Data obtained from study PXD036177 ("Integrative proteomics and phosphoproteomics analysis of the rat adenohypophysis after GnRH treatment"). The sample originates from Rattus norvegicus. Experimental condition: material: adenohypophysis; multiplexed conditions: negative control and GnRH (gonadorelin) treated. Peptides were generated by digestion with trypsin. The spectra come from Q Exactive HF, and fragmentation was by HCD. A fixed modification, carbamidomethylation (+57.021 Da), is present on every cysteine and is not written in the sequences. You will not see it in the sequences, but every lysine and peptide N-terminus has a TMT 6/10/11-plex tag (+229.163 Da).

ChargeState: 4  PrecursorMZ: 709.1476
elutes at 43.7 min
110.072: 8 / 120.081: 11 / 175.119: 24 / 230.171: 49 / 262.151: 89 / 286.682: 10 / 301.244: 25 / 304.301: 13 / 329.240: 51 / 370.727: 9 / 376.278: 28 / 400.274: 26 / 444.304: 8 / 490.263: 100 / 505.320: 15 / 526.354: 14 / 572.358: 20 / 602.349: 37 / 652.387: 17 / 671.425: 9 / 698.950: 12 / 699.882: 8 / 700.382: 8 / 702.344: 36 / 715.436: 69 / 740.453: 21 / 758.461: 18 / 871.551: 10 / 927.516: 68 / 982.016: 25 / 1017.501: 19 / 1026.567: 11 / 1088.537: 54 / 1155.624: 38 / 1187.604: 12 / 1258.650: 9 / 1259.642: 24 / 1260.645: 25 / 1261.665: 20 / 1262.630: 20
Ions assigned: 230.171 is cleaved tag, 376.278 is y1, 982.016 is y13++, 740.453 is b5-H2O, 572.358 is b3, 758.461 is b5, 652.387 is y3, 505.320 is y2, 698.950 is b9++, 120.081 is Imm-F, 871.551 is b6, 671.425 is b4, 444.304 is b2
Interpretation: TLQVSLPAKPTNDNDEFEK 0.99
Theoretical neutral mass: 2832.5478 Da; Bond coverage: 9 of 18; Source protein: Tudor domain-containing protein 3 (Tdrd3, Q66HC1)